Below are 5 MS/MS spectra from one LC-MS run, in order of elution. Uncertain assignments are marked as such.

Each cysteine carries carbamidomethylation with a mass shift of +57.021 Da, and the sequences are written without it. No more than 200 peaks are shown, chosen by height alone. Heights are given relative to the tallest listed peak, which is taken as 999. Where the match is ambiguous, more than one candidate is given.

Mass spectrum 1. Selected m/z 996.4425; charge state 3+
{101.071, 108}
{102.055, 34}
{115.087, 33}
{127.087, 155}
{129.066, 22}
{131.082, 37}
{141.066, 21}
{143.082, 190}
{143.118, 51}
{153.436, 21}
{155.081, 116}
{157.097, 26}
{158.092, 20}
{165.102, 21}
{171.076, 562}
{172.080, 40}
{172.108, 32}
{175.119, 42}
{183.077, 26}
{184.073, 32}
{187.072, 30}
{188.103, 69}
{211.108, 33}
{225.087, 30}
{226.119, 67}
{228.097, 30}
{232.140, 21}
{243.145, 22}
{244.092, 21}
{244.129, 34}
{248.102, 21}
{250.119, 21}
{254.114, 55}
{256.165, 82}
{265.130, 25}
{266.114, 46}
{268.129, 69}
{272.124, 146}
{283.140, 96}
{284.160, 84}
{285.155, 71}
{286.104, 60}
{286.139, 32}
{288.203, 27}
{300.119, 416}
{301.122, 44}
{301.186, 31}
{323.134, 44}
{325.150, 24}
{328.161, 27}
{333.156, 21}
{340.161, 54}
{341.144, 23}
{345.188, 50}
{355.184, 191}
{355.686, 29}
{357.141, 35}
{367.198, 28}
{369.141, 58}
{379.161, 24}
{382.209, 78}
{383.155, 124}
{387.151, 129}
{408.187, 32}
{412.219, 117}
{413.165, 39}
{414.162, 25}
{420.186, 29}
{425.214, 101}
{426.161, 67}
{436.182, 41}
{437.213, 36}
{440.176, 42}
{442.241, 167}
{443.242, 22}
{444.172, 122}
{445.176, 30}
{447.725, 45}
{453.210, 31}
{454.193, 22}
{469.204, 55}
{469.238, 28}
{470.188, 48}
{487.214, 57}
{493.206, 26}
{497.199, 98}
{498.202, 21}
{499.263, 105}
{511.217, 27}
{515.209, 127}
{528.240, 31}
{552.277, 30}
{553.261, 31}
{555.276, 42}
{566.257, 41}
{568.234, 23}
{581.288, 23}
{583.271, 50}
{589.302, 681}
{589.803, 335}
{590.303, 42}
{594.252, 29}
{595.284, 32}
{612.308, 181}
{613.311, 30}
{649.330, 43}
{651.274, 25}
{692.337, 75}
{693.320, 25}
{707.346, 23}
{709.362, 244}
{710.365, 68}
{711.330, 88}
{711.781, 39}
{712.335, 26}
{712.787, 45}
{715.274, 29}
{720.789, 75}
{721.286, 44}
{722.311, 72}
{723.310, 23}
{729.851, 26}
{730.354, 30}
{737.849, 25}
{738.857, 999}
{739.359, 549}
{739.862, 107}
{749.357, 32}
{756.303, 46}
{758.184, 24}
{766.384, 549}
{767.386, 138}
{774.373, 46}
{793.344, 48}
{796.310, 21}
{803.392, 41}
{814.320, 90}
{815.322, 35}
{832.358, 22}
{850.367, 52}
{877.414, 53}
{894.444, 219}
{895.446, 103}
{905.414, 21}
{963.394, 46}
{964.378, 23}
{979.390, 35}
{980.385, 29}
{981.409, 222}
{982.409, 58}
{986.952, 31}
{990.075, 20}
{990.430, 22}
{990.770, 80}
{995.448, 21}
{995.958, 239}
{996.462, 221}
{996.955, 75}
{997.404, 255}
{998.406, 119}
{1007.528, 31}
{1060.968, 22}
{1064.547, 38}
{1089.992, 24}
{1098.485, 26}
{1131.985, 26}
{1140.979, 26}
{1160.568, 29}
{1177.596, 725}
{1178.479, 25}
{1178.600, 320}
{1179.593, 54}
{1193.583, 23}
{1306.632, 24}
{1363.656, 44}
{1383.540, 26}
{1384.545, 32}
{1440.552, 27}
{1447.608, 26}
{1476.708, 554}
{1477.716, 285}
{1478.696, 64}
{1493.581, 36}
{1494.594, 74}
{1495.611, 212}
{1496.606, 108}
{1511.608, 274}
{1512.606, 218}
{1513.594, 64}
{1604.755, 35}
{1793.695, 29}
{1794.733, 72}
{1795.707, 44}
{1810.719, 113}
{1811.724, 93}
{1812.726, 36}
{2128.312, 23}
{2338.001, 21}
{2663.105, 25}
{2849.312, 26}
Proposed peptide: GPQGPP[+15.9949]GDAGM[+15.9949]P[+15.9949]GTDGAP[+15.9949]GEP[+15.9949]GIQGPP[+15.9949]GPP[+15.9949]GR [low]; else GPQGP[+15.9949]PGDAGM[+15.9949]P[+15.9949]GTDGAP[+15.9949]GEP[+15.9949]GIQGPP[+15.9949]GPP[+15.9949]GR [very low]
Positional isomers that this scan does not fully resolve.
Measured neutral mass: 2986.306 Da
Peak annotations for the leading candidate: 175.119 y1 | 232.140 y2 | 345.188 y3 | 442.241 y4 | 499.263 y5 | 612.308 y6 | 709.362 y7 | 355.184 y7++ | 766.384 y8 | 894.444 y9 | 447.725 y9++ | 1007.528 y10 | 1064.547 y11 | 1177.596 y12 | 589.302 y12++ | 1306.632 y13 | 1363.656 y14 | 1476.708 y15 | 738.857 y15++ | 774.373 y16++ | 1604.755 y17 | 155.081 b2 | 283.140 b3 | 340.161 b4 | 437.213 b5 | 722.311 b8 | 793.344 b9 | 850.367 b10 | 1383.540 b15 | 1511.608 b17 | 1810.719 b20 | 158.092 y1-NH3 | 328.161 y3-NH3 | 425.214 y4-NH3 | 595.284 y6-NH3 | 692.337 y7-NH3 | 749.357 y8-NH3 | 877.414 y9-NH3 | 1160.568 y12-NH3 | 729.851 y15-H2O++ | 986.952 y21-H2O++ | 1060.968 y22-NH3++ | 265.130 b3-H2O | 266.114 b3-NH3 | 323.134 b4-NH3 | 420.186 b5-NH3 | 832.358 b10-H2O | 979.390 b11-H2O | 1447.608 b17-CH4SO | 1793.695 b20-NH3 | 127.087 a2 | 990.430 p-H2O+++ | 990.770 p-NH3+++ | 129.066 internal AG | 143.082 internal P[+15.9949]G-CO | 171.076 internal P[+15.9949]G | 187.072 internal DA | 211.108 internal PP[+15.9949] | 226.119 internal PQ | 244.092 internal GDA | 254.114 internal P[+15.9949]GT-H2O | 268.129 internal GPP[+15.9949] | 272.124 internal P[+15.9949]GT | 284.160 internal P[+15.9949]GI | 286.104 internal P[+15.9949]GD | 300.119 internal P[+15.9949]GE | 325.150 internal GPP[+15.9949]G | 357.141 internal P[+15.9949]GDA | 383.155 internal PP[+15.9949]GD | 387.151 internal P[+15.9949]GTD | 412.219 internal P[+15.9949]GIQ | 413.165 internal P[+15.9949]GEP[+15.9949] | 414.162 internal P[+15.9949]GDAG | 444.172 internal P[+15.9949]GTDG | 454.193 internal PP[+15.9949]GDA | 469.238 internal P[+15.9949]GIQG | 470.188 internal P[+15.9949]GEP[+15.9949]G | 511.217 internal PP[+15.9949]GDAG | 515.209 internal P[+15.9949]GTDGA | 583.271 internal P[+15.9949]GEP[+15.9949]GI | 101.071 immonium Q | 102.055 immonium E | 172.080 internal P[+15.9949]G iso1 | 301.122 internal P[+15.9949]GE iso1 | 355.686 y7++ iso1 | 443.242 y4 iso1 | 445.176 internal P[+15.9949]GTDG iso1 | 589.803 y12++ iso1 | 590.303 y12++ iso2 | 613.311 y6 iso1 | 710.365 y7 iso1 | 723.310 b8 iso1 | 730.354 y15-H2O++ iso1 | 739.359 y15++ iso1 | 739.862 y15++ iso2 | 767.386 y8 iso1 | 895.446 y9 iso1 | 980.385 b11-H2O iso1 | 1178.600 y12 iso1 | 1179.593 y12 iso2 | 1384.545 b15 iso1 | 1477.716 y15 iso1 | 1512.606 b17 iso1 | 1811.724 b20 iso1 | 1812.726 b20 iso2

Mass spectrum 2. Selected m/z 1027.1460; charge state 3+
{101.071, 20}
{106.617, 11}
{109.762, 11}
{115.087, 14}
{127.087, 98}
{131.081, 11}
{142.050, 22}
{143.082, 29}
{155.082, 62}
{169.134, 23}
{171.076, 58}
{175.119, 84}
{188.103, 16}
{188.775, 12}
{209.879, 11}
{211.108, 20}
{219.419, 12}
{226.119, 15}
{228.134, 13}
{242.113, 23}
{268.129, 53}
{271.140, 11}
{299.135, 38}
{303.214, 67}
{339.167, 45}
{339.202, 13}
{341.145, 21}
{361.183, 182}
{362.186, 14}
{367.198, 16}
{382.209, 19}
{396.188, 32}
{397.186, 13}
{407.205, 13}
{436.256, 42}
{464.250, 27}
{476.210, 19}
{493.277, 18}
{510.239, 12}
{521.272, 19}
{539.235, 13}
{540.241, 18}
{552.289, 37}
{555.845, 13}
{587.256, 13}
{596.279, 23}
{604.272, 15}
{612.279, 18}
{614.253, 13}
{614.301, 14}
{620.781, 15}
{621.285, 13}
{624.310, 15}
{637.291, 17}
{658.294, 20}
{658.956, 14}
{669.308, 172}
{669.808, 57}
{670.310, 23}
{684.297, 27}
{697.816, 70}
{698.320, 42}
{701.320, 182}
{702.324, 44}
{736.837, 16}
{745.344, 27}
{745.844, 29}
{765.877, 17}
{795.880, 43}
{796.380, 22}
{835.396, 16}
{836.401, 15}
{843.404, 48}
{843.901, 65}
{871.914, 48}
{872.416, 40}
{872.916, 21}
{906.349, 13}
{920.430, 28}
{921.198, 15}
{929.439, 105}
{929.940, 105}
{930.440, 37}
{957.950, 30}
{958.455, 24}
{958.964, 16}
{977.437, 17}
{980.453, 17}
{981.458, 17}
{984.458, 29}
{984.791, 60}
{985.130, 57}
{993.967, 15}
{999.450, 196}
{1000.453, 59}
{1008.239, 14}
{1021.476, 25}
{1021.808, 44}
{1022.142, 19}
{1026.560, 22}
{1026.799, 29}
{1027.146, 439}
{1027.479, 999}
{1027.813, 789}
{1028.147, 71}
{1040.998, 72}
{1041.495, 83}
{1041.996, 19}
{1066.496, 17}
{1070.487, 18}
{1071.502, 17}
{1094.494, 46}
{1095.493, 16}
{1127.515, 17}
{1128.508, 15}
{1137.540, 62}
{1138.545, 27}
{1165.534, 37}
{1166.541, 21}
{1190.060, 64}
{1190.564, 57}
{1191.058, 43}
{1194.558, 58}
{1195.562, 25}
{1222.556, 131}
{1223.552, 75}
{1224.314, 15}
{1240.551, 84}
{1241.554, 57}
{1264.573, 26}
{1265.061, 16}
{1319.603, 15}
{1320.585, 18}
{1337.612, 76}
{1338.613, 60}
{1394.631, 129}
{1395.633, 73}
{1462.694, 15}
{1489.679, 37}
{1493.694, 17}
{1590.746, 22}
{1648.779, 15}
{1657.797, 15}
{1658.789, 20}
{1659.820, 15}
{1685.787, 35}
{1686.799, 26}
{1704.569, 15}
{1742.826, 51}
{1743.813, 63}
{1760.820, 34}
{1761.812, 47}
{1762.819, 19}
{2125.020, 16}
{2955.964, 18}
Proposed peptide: AGPP[+15.9949]GRP[+15.9949]GNSGNAGPP[+15.9949]GPVGPP[+15.9949]GAP[+15.9949]GQPGADGER [medium]
Measured neutral mass: 3078.416 Da
Peak annotations: 175.119 y1 | 361.183 y3 | 476.210 y4 | 604.272 y6 | 701.320 y7 | 999.450 y10 | 1070.487 y11 | 1127.515 y12 | 1240.551 y13 | 620.781 y13++ | 1337.612 y14 | 669.308 y14++ | 1394.631 y15 | 697.816 y15++ | 1493.694 y16 | 1590.746 y17 | 795.880 y17++ | 1760.820 y19 | 929.439 y20++ | 957.950 y21++ | 1264.573 y28++ | 226.119 b3 | 339.167 b4 | 396.188 b5 | 552.289 b6 | 980.453 b11 | 1094.494 b12 | 1165.534 b13 | 1222.556 b14 | 1319.603 b15 | 1489.679 b17 | 745.344 b17++ | 1685.787 b19 | 843.404 b19++ | 1742.826 b20 | 871.914 b20++ | 1040.998 b24++ | 1190.060 b27++ | 684.297 y7-NH3 | 1320.585 y14-NH3 | 984.458 y22-H2O++ | 539.235 b12-NH3++ | 101.071 a2 | 1066.496 a12 | 1137.540 a13 | 1194.558 a14 | 1657.797 a19 | 1021.476 p-NH3+++ | 1027.146 p+++ | 127.087 internal GP-CO | 143.082 internal P[+15.9949]G-CO | 155.082 internal GP | 171.076 internal P[+15.9949]G | 211.108 internal PP[+15.9949] | 242.113 internal P[+15.9949]GA | 268.129 internal GPP[+15.9949] | 299.135 internal P[+15.9949]GQ | 341.145 internal PGAD | 367.198 internal P[+15.9949]GPV | 464.250 internal PP[+15.9949]GPV | 521.272 internal PP[+15.9949]GPVG | 540.241 internal P[+15.9949]GAP[+15.9949]GQ | 362.186 y3 iso1 | 621.285 y13++ iso1 | 669.808 y14++ iso1 | 670.310 y14++ iso2 | 698.320 y15++ iso1 | 702.324 y7 iso1 | 745.844 b17++ iso1 | 796.380 y17++ iso1 | 843.901 b19++ iso1 | 872.416 b20++ iso1 | 872.916 b20++ iso2 | 929.940 y20++ iso1 | 930.440 y20++ iso2 | 958.455 y21++ iso1 | 958.964 y21++ iso2 | 981.458 b11 iso1 | 1000.453 y10 iso1 | 1021.808 p-NH3+++ iso1 | 1022.142 p-NH3+++ iso2 | 1027.479 p+++ iso1 | 1027.813 p+++ iso2 | 1028.147 p+++ iso3 | 1041.495 b24++ iso1 | 1041.996 b24++ iso2 | 1095.493 b12 iso1 | 1138.545 a13 iso1 | 1166.541 b13 iso1 | 1190.564 b27++ iso1 | 1191.058 b27++ iso2 | 1195.562 a14 iso1 | 1223.552 b14 iso1 | 1241.554 y13 iso1 | 1338.613 y14 iso1 | 1395.633 y15 iso1 | 1658.789 a19 iso1 | 1686.799 b19 iso1 | 1761.812 y19 iso1 | 1762.819 y19 iso2

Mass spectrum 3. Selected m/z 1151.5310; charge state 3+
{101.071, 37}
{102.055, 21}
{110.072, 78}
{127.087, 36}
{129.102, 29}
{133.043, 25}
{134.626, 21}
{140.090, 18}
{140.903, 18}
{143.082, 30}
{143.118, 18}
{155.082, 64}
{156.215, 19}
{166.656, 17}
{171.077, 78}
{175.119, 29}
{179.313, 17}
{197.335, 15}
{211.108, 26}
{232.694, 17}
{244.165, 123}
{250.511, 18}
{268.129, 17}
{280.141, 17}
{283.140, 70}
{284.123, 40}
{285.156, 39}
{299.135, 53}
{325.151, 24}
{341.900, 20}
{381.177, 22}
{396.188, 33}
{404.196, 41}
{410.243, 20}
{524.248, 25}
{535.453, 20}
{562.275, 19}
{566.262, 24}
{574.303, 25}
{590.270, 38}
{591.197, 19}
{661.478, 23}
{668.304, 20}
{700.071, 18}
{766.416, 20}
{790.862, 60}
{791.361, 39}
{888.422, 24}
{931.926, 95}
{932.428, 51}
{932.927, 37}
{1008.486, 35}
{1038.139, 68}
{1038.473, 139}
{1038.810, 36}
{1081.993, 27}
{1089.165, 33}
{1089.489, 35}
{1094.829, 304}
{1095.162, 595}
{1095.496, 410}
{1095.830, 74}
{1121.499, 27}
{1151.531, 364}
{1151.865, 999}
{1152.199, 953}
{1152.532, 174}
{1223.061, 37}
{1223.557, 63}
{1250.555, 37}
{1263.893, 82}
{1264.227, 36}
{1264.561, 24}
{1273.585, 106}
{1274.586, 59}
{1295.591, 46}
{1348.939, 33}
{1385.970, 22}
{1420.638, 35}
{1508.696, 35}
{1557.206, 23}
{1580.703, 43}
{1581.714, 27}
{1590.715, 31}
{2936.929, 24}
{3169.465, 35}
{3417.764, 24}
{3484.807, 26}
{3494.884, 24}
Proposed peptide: GLP[+15.9949]GPP[+15.9949]GQQGSPGEIGEPGQP[+15.9949]GHP[+15.9949]GQSGEQGICPK [very low]
Measured neutral mass: 3451.571 Da
Peak annotations: 244.165 y2 | 404.196 y3 | 574.303 y5 | 888.422 y8 | 1273.585 y12 | 1580.703 y15 | 790.862 y15++ | 931.926 y18++ | 1223.061 y24++ | 3169.465 y32 | 1094.829 y33+++ | 1008.486 b11 | 1590.715 b17 | 129.102 y1-H2O | 1081.993 b23-NH3++ | 143.118 a2 | 1151.531 p+++ | 268.129 internal P[+15.9949]GP | 283.140 internal PGQ | 284.123 internal PGE | 299.135 internal P[+15.9949]GQ | 325.151 internal GPP[+15.9949]G | 381.177 internal P[+15.9949]GPP[+15.9949] | 396.188 internal PP[+15.9949]GQ | 524.248 internal PP[+15.9949]GQQ | 590.270 internal PGQP[+15.9949]GH | 101.071 immonium Q | 102.055 immonium E | 110.072 immonium H | 133.043 immonium C(cam) | 791.361 y15++ iso1 | 932.428 y18++ iso1 | 932.927 y18++ iso2 | 1095.162 y33+++ iso1 | 1095.496 y33+++ iso2 | 1095.830 y33+++ iso3 | 1151.865 p+++ iso1 | 1152.199 p+++ iso2 | 1152.532 p+++ iso3 | 1223.557 y24++ iso1 | 1274.586 y12 iso1 | 1581.714 y15 iso1

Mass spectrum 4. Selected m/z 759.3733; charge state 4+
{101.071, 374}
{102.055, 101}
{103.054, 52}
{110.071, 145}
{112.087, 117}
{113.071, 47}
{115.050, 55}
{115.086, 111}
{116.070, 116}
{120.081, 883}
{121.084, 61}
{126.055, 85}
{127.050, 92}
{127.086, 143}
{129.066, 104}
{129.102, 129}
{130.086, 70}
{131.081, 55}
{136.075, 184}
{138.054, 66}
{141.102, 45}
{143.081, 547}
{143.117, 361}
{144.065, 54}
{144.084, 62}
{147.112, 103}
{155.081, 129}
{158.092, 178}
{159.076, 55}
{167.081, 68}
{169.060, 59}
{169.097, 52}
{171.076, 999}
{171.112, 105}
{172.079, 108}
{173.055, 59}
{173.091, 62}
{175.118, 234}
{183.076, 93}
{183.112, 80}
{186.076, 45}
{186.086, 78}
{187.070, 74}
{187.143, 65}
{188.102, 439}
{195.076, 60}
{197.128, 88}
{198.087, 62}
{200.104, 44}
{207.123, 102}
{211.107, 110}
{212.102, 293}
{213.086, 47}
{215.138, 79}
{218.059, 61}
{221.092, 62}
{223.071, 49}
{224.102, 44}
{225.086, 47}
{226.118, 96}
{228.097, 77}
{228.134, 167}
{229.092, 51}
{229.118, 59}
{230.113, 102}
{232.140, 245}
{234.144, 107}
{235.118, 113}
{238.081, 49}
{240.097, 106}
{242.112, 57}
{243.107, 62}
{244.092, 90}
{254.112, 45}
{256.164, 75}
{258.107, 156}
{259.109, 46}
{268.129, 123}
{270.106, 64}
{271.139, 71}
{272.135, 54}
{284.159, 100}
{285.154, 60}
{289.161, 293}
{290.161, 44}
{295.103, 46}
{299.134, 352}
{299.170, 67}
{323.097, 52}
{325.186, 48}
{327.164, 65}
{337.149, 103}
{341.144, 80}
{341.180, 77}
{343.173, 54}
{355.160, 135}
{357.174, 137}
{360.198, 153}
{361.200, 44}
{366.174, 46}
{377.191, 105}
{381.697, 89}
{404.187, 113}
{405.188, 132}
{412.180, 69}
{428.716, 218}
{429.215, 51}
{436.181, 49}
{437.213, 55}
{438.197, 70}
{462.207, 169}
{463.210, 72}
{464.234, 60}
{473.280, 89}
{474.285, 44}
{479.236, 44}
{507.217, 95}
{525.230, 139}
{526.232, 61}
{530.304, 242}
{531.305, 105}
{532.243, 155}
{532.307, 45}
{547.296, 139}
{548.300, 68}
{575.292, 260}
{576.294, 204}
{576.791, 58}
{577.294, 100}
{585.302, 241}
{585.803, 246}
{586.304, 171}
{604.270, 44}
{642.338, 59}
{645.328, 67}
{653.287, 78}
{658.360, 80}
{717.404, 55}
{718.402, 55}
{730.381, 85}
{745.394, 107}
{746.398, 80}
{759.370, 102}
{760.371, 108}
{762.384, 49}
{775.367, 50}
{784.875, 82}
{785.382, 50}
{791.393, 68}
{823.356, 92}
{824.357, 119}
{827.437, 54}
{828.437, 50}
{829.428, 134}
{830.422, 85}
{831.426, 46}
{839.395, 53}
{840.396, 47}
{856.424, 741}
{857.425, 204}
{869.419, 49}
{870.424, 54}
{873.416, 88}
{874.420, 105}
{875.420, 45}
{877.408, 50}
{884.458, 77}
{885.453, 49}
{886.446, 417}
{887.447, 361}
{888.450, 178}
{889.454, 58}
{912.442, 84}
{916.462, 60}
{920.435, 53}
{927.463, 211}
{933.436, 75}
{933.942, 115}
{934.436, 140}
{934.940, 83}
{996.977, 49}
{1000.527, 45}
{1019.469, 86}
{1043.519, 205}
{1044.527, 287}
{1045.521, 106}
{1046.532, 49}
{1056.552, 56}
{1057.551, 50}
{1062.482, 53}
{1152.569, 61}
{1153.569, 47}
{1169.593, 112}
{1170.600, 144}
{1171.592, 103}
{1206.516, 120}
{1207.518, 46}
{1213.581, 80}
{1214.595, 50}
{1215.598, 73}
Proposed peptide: GLP[+15.9949]GPHGLP[+15.9949]GQP[+15.9949]GPP[+15.9949]GSP[+15.9949]GQP[+15.9949]GLGGNQGLQGR [medium]
Measured neutral mass: 3033.464 Da
Peak annotations: 175.118 y1 | 232.140 y2 | 360.198 y3 | 473.280 y4 | 530.304 y5 | 658.360 y6 | 829.428 y8 | 886.446 y9 | 1056.552 y11 | 1169.593 y12 | 585.302 y12++ | 171.112 b2 | 284.159 b3 | 341.180 b4 | 575.292 b6 | 745.394 b8 | 1043.519 b11 | 1213.581 b13 | 869.419 b19++ | 933.436 b20++ | 158.092 y1-NH3 | 343.173 y3-NH3 | 1152.569 y12-NH3 | 775.367 b17-H2O++ | 143.117 a2 | 256.164 a3 | 547.296 a6 | 717.404 a8 | 759.370 p++++ | 228.134 internal GLG | 229.092 internal GGN | 240.097 internal P[+15.9949]GS-H2O | 258.107 internal P[+15.9949]GS | 268.129 internal P[+15.9949]GP | 285.154 internal GLGG | 299.134 internal P[+15.9949]GQ | 299.170 internal QGL | 355.160 internal PP[+15.9949]GS | 405.188 internal P[+15.9949]GPH | 412.180 internal P[+15.9949]GQP[+15.9949] | 438.197 internal P[+15.9949]GPP[+15.9949]G | 462.207 internal P[+15.9949]GPHG | 525.230 internal P[+15.9949]GPP[+15.9949]GS | 101.071 immonium Q | 110.071 immonium H | 112.087 immonium R-NH3 | 259.109 internal P[+15.9949]GS iso1 | 361.200 y3 iso1 | 463.210 internal P[+15.9949]GPHG iso1 | 474.285 y4 iso1 | 526.232 internal P[+15.9949]GPP[+15.9949]GS iso1 | 531.305 y5 iso1 | 532.307 y5 iso2 | 548.300 a6 iso1 | 576.294 b6 iso1 | 577.294 b6 iso2 | 585.803 y12++ iso1 | 586.304 y12++ iso2 | 746.398 b8 iso1 | 887.447 y9 iso1 | 888.450 y9 iso2 | 889.454 y9 iso3 | 933.942 b20++ iso1 | 934.436 b20++ iso2 | 934.940 b20++ iso3 | 1057.551 y11 iso1 | 1153.569 y12-NH3 iso1 | 1170.600 y12 iso1 | 1214.595 b13 iso1 | 1215.598 b13 iso2

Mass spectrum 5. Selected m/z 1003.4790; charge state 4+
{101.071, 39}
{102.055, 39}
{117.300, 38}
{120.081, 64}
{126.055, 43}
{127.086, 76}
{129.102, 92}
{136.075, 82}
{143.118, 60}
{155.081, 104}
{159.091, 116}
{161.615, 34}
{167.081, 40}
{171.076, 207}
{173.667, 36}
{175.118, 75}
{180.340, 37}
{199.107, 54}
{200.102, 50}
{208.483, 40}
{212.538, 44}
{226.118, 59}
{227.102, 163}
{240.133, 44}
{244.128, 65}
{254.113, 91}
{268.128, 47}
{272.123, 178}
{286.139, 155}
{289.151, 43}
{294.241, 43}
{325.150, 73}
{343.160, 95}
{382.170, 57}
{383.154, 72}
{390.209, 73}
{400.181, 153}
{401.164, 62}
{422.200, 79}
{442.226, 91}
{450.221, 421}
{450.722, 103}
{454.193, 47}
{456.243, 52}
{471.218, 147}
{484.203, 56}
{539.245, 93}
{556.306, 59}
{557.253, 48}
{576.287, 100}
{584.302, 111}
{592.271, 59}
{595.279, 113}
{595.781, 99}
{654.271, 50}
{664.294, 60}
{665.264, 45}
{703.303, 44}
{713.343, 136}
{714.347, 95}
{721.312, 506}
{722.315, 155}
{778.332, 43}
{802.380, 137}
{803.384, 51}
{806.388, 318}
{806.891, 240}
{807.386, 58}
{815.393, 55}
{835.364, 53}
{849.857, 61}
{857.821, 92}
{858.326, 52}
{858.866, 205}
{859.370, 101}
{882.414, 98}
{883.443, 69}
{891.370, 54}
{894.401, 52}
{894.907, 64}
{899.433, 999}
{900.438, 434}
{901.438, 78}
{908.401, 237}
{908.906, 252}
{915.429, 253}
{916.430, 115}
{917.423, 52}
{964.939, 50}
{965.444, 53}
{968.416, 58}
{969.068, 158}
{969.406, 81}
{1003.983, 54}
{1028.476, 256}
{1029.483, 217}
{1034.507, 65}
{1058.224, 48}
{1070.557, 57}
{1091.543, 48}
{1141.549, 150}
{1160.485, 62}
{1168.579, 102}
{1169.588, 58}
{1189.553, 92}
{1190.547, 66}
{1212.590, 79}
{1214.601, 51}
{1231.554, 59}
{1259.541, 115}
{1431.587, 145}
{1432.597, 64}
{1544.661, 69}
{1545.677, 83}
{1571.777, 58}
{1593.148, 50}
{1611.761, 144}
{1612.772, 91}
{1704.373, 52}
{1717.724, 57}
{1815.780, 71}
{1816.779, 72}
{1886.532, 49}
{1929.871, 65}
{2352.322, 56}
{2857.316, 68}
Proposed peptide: no peptide assigned
Measured neutral mass: 4009.887 Da

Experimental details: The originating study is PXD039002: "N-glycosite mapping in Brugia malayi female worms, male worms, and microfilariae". Species of origin: Brugia malayi. Experimental condition: material: whole worms; time: adult male; treatment: PNGase F deglycosylation in 18O water; extract: total tryptic peptides (no enrichment). Proteins were digested with trypsin. For these measurements the instrument was Q Exactive.